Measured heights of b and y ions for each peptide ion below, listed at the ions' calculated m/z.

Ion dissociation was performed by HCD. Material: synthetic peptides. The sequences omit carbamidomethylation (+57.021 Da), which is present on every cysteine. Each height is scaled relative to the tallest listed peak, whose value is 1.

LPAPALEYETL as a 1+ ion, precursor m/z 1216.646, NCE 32
211.144	0.250 b(2)+
233.150	0.080 y(2)+
282.181	1.000 b(3)+
379.234	0.150 b(4)+
450.271	0.890 b(5)+
563.355	0.250 b(6)+
692.398	0.480 b(7)+
855.461	0.190 b(8)+
935.472	0.450 y(8)+
984.504	0.220 b(9)+
1103.562	0.130 y(10)+

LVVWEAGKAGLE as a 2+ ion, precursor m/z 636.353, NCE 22
148.060	0.240 y(1)+
213.160	1.000 b(2)+
261.145	0.070 y(2)+
312.228	0.560 b(3)+
318.166	0.040 y(3)+
389.203	0.080 y(4)+
480.743	0.240 y(9)++
498.307	0.230 b(4)+
506.285	0.050 b(10)++
517.298	0.070 y(5)+
530.277	0.630 y(10)++
562.827	0.080 b(11)++
574.320	0.420 y(6)+
579.811	0.040 y(11)++
627.350	0.360 b(5)+
645.357	0.630 y(7)+
698.387	0.160 b(6)+
755.409	0.030 b(7)+
774.399	0.580 y(8)+
883.504	0.040 b(8)+
954.541	0.050 b(9)+
960.479	0.740 y(9)+
1011.562	0.110 b(10)+
1059.547	0.390 y(10)+
1124.646	0.110 b(11)+
1158.615	0.020 y(11)+

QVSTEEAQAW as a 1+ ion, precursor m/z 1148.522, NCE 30
205.097	0.712 y(1)+
228.134	1.000 b(2)+
276.134	0.315 y(2)+
315.166	0.493 b(3)+
404.193	0.452 y(3)+
545.257	0.726 b(5)+
674.299	0.658 b(6)+
745.336	0.740 b(7)+
873.395	0.479 b(8)+
944.432	0.589 b(9)+

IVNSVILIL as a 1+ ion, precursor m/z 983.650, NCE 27
414.235	0.480 b(4)+
513.303	0.600 b(5)+
626.387	0.840 b(6)+
739.471	1.000 b(7)+

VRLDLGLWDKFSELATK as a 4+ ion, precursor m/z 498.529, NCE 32
147.113	0.110 y(1)+
216.644	0.010 y(4)++
242.648	0.030 b(4)++
248.160	0.190 y(2)+
256.177	0.040 b(2)+
319.198	0.160 y(3)+
327.700	0.040 b(6)++
369.261	0.010 b(3)+
398.216	0.020 y(7)++
432.282	0.140 y(4)+
462.263	0.110 y(8)++
484.288	0.580 b(4)+
519.777	0.160 y(9)++
561.324	0.040 y(5)+
597.372	0.130 b(5)+
612.817	0.460 y(10)++
648.356	0.170 y(6)+
654.393	1.000 b(6)+
669.359	0.070 y(11)++
672.377	0.020 b(11)++
697.869	0.110 y(12)++
715.893	0.010 b(12)++
767.477	0.200 b(7)+
795.425	0.260 y(7)+
923.520	0.070 y(8)+
953.557	0.010 b(8)+
1038.547	0.100 y(9)+
1068.584	0.030 b(9)+

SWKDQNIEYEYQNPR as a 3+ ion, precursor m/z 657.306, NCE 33
175.119	0.120 y(1)+
272.172	0.340 y(2)+
274.119	0.180 b(2)+
339.172	0.030 y(5)++
380.175	0.070 b(6)++
386.215	0.240 y(3)+
402.214	0.020 b(3)+
436.717	0.040 b(7)++
485.225	0.030 y(7)++
514.273	0.390 y(4)+
517.241	0.100 b(4)+
645.299	0.100 b(5)+
677.337	1.000 y(5)+
759.342	0.450 b(6)+
806.379	0.700 y(6)+
848.900	0.060 y(13)++
872.426	0.100 b(7)+
969.442	0.940 y(7)+
1001.469	0.110 b(8)+
1098.485	0.420 y(8)+
1164.532	0.030 b(9)+
1211.569	0.030 y(9)+
1293.575	0.030 b(10)+

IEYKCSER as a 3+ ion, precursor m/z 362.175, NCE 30
175.119	0.190 y(1)+
243.134	0.050 b(2)+
304.162	0.040 y(2)+
340.163	0.280 y(5)++
391.194	0.270 y(3)+
421.695	0.170 y(6)++
486.216	0.040 y(7)++
551.224	1.000 y(4)+
679.319	0.300 y(5)+
842.383	0.010 y(6)+